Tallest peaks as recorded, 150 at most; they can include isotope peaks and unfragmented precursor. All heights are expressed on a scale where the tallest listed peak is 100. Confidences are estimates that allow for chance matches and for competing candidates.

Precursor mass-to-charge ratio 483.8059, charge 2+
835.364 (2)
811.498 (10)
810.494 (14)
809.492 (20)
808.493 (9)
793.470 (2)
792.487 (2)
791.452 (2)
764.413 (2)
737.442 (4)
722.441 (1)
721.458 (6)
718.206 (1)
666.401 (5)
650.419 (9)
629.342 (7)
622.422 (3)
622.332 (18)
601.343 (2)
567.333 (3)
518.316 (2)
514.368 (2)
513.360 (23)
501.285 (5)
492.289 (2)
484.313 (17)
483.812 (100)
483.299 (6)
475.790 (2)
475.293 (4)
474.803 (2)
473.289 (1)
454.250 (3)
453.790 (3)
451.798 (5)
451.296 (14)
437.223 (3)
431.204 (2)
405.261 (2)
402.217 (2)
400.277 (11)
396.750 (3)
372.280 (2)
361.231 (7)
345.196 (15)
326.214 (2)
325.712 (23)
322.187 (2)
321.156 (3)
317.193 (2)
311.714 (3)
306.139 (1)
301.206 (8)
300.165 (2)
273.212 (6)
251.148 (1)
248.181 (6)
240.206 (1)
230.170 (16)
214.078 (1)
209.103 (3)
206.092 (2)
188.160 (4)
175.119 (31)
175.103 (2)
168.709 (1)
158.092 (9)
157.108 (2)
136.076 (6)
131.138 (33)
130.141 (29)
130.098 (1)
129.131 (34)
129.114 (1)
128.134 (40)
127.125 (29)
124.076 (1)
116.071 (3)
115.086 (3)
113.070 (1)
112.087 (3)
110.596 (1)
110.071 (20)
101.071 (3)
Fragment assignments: 175.119 -> y1 +R | 317.193 -> y3 +AA | 454.250 -> y4 +H | 567.333 -> y5 +L | 666.401 -> y6 +V | 301.206 -> b1 +(tmt)-A | 400.277 -> b2 +V | 513.360 -> b3 +L | 650.419 -> b4 +H | 325.712 -> b4++ | 721.458 -> b5 +A | 361.231 -> b5++ | 792.487 -> b6 +A | 396.750 -> b6++ | 157.108 -> y1-H2O | 158.092 -> y1-NH3 | 300.165 -> y3-NH3 | 437.223 -> y4-NH3 | 273.212 -> a1 | 372.280 -> a2 | 622.422 -> a4 | 474.803 -> precursor-H2O++ | 475.293 -> precursor-NH3++ | 209.103 -> int. HA | 251.148 -> int. LH | 322.187 -> int. LHA | 110.071 -> imm(H) | 112.087 -> imm(R-NH3) | 129.114 -> imm(R) | 230.170 -> tag ion | 127.125 -> reporter ion | 128.134 -> reporter ion | 129.131 -> reporter ion | 130.141 -> reporter ion | 131.138 -> reporter ion | 326.214 -> b4++ M+1 | 475.790 -> precursor-NH3++ M+1 | 514.368 -> b3 M+1
Sequence: (tmt)-AVLHAAR 0.99
Molecular formula: C40[13C]4H76N13[15N]O10
Theoretical neutral mass: 965.5973 Da
Precursor mass error: -0.1 ppm
Backbone bonds with an ion: 6 of 6
Neutral mass: 965.597 Da

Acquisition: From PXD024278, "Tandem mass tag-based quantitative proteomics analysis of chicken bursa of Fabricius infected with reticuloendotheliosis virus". Sample species: Gallus gallus. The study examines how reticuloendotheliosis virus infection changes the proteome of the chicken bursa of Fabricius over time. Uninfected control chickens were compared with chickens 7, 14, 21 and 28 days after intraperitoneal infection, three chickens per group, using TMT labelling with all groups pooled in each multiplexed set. Protein cleavage by trypsin. Spectra were recorded on Q Exactive Plus using HCD fragmentation.